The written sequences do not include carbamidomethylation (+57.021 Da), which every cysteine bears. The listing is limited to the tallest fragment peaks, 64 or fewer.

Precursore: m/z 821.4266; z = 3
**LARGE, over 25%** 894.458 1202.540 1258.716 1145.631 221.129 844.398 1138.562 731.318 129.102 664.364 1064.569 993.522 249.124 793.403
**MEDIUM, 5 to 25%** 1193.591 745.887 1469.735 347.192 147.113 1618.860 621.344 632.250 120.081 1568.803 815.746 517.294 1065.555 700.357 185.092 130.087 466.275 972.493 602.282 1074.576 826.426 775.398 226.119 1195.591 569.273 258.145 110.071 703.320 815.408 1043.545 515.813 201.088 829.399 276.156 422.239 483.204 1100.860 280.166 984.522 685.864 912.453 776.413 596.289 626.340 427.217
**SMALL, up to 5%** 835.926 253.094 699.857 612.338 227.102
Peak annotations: 110.071 is imm(H), 120.081 is imm(F), 129.102 is y1-H2O, 130.087 is y1-NH3, 147.113 is y1, 185.092 is internal PS, 201.088 is internal EA, 221.129 is a2, 249.124 is b2, 253.094 is internal DH, 258.145 is y2-H2O, 276.156 is y2, 347.192 is y3, 427.217 is internal PSIE, 517.294 is y5, 626.340 is b11-H2O++, 632.250 is b5, 664.364 is y6, 699.857 is b12++, 703.320 is a6, 731.318 is b6, 745.887 is y14++, 775.398 is y7-H2O, 793.403 is y7, 815.408 is p-H2O+++, 815.746 is p-NH3+++, 826.426 is b15-H2O++, 844.398 is b7, 894.458 is y8, 972.493 is b8, 993.522 is y9, 1064.569 is y10, 1138.562 is b10-H2O, 1193.591 is y11, 1469.735 is b13, 1568.803 is b14, 1618.860 is y15
Top hit: TFMDHVLKPSIEAVTEFGLAEK, 0.99
Calculated monoisotopic mass: 2461.2563 Da; Explained intensity: 67%; Observed mass: 2461.258 Da
Probable second peptide in the scan: NKKPHLNVVDLPEM(ox)FLM(ox)GAFK/3 at m/z 820.76, with 422.239 is y4, 569.273 is y5, 1145.631 is b10, 1258.716 is b11

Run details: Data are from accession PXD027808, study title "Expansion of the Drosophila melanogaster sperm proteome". Species of origin: Drosophila melanogaster. The sample: strain: w1118; material: sperm from seminal vesicles; time: 7 days old; medium: cornmeal medium. Digestion: trypsin. The peptides were measured on Q Exactive.